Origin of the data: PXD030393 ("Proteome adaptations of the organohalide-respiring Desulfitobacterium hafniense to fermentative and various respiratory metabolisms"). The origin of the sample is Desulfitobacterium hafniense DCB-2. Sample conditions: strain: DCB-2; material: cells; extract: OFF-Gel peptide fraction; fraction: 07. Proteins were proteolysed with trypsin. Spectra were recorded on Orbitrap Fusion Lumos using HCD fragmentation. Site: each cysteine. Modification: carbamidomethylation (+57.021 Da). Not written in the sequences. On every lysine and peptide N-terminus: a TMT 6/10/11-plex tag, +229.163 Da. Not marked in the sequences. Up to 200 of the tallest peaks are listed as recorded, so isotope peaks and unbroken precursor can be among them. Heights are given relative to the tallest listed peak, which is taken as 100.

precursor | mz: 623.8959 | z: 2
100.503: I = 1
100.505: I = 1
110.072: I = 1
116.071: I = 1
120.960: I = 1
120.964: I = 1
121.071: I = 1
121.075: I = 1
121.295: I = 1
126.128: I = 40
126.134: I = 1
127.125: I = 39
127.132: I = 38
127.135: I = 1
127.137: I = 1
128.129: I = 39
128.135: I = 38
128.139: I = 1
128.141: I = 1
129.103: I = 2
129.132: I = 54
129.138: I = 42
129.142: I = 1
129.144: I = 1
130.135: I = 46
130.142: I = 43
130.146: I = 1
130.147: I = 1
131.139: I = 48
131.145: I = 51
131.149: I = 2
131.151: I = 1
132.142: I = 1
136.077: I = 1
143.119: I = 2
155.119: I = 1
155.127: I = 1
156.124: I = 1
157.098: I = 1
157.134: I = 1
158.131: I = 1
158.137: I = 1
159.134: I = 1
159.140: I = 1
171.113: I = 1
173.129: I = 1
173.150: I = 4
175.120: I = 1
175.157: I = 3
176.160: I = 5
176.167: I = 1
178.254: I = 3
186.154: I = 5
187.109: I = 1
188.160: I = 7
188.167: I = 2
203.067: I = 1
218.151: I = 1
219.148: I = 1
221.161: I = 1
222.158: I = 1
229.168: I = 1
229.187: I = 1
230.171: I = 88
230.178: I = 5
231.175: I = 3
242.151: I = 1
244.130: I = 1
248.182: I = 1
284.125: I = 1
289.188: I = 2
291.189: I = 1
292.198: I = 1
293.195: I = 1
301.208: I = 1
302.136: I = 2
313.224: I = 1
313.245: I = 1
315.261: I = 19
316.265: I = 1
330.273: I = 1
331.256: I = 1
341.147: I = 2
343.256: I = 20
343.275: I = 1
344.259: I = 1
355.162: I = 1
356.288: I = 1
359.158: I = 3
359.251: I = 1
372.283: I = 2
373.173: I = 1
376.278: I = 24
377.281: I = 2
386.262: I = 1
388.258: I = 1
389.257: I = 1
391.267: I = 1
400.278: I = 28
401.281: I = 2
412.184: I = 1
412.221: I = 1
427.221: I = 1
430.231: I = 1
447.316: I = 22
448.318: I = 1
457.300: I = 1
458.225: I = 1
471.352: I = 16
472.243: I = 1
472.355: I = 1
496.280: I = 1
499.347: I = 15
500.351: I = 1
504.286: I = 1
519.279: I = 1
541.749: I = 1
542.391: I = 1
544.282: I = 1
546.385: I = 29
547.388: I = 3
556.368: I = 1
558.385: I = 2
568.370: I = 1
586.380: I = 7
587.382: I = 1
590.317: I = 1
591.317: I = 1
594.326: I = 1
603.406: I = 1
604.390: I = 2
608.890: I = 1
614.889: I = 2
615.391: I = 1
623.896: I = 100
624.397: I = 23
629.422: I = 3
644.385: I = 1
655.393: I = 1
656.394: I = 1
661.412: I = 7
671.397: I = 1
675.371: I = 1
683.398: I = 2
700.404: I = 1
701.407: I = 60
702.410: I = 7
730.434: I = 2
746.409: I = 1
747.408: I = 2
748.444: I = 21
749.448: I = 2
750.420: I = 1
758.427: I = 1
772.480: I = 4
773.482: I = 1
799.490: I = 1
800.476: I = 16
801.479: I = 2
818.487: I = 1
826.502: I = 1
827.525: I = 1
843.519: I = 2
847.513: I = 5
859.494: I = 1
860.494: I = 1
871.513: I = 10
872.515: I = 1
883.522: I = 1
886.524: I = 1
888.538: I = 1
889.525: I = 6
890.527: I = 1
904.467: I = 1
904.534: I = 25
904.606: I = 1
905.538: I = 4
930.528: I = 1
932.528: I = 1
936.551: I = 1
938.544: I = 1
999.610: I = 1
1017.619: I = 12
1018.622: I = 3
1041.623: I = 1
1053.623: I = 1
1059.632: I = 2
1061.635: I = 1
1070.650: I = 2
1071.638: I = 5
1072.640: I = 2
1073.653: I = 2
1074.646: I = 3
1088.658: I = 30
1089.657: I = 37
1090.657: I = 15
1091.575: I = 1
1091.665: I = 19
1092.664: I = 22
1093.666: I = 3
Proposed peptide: LGVSDVAK
Certainty: very high, 99%
Modifications: only the fixed ones | Monoisotopic mass: 1245.7698 Da | Matched intensity: 80% | Protein: Fructose-1,6-bisphosphatase (Dhaf_4837, B8FZ80) | Taxon: Desulfitobacterium hafniense | Precursor neutral mass: 1245.777 Da | Residues whose order the peaks leave open: none
Annotation: 623.896 (prec++) | 230.171 (intact tag) | 701.407 (b5) | 129.132 (reporter ion) | 131.145 (reporter ion) | 131.139 (reporter ion) | 130.135 (reporter ion) | 130.142 (reporter ion) | 129.138 (reporter ion) | 126.128 (reporter ion) | 128.129 (reporter ion) | 127.125 (reporter ion) | 127.132 (reporter ion) | 128.135 (reporter ion) | 546.385 (y3) | 400.278 (b2) | 904.534 (y7) | 376.278 (y1) | 624.397 (prec++ isotope) | 447.316 (y2) | 748.444 (y5) | 343.256 (b1) | 315.261 (a1) | 800.476 (b6) | 471.352 (a3) | 499.347 (b3) | 871.513 (b7) | 661.412 (y4) | 586.380 (b4) | 702.410 (b5 isotope) | 847.513 (y6) | 905.538 (y7 isotope) | 772.480 (a6) | 547.388 (y3 isotope) | 231.175 (intact tag isotope) | 359.158 (int(GVSD)) | 614.889 (prec-H2O++) | 372.283 (a2) | 749.448 (y5 isotope) | 377.281 (y1 isotope) | 683.398 (b5-H2O) | 129.103 (int(GV-CO)) | 801.479 (b6 isotope) | 558.385 (a4) | 302.136 (int(VSD)) | 730.434 (y5-H2O) | 843.519 (a7) | 401.281 (b2 isotope) | 131.149 (reporter ion) | 143.119 (int(VA-CO)) | 615.391 (prec-H2O++ isotope) | 500.351 (b3 isotope) | 316.265 (a1 isotope) | 872.515 (b7 isotope) | 448.318 (y2 isotope) | 157.098 (int(GV)) | 886.524 (y7-H2O) | 129.142 (reporter ion) | 131.151 (reporter ion) | 130.146 (reporter ion) | 644.385 (y4-NH3) | 472.355 (a3 isotope) | 130.147 (reporter ion) | 568.370 (b4-H2O) | 128.141 (reporter ion) | 128.139 (reporter ion) | 187.109 (int(VS)) | 359.251 (y1-NH3) | 171.113 (int(VA)) | 126.134 (reporter ion) | 773.482 (a6 isotope) | 284.125 (int(VSD-H2O)) | 127.135 (reporter ion) | 129.144 (reporter ion) | 244.130 (int(GVS)) | 373.173 (int(SDVA)) | 344.259 (b1 isotope) | 587.382 (b4 isotope) | 127.137 (reporter ion) | 203.067 (int(SD))